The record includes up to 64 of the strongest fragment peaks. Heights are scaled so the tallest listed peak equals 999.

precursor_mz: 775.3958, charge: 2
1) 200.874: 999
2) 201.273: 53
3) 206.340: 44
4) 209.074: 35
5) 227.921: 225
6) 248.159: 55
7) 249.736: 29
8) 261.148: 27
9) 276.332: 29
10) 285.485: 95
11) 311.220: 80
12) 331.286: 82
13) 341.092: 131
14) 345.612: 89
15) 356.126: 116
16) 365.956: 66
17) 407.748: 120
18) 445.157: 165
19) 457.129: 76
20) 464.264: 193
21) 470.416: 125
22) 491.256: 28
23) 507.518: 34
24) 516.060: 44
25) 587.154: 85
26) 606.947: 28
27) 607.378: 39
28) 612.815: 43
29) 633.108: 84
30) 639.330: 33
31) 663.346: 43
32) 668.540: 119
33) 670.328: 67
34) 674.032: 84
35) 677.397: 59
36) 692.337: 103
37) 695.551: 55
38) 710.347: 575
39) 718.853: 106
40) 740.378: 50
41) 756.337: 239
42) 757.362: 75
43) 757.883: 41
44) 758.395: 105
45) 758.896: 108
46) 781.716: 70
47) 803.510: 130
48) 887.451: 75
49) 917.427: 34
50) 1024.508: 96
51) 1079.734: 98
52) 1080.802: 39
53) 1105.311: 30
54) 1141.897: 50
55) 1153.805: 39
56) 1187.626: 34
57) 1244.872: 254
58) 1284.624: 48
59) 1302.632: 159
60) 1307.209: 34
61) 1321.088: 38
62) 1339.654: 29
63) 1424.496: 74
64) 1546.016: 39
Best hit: LPDSLHFTYLDTK
ID confidence: confident, 99%
Modified residues: none | Theoretical neutral mass: 1548.7824 Da | Error: -3.5 ppm | Intensity explained: 21% | Bond coverage: 8 of 12 | Protein match: Dolichyl-diphosphooligosaccharide--protein glycosyltransferase subunit 1 (A0A8R1WP08) | Location: 390-402 | Organism: Bombyx mori | Order not shown by the fragments: S4-L5, Y9-D11, T12-K13
Peak identities: y12-NH3 2+ at 710.347; b11 at 1302.632; y12 2+ at 718.853; y8 at 1024.508; y7 at 887.451; y11 2+ at 670.328; y2 at 248.159; y6 at 740.378; b11-H2O at 1284.624; y10 2+ at 612.815; b6 at 663.346; y5 at 639.330; y11 at 1339.654

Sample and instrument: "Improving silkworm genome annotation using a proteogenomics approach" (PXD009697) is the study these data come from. The biological source of the sample is Bombyx mori. Enzyme used for proteolysis: trypsin. The peptides were measured on LTQ Orbitrap.